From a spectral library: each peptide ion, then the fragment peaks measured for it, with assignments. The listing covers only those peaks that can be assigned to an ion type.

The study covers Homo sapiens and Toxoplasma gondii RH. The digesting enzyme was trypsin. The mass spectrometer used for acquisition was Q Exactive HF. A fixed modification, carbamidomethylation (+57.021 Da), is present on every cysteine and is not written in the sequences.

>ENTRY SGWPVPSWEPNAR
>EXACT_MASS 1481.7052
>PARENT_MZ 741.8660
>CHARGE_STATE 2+
m/z: 956.461 | I: 1000 <y_8>
m/z: 1152.583 | I: 391 <y_10>
m/z: 859.407 | I: 141 <y_7>
m/z: 478.734 | I: 85 <y_8(2+)>
m/z: 457.253 | I: 64 <y_4>
m/z: 1055.520 | I: 57 <y_9>
Reliability: highly likely, 90%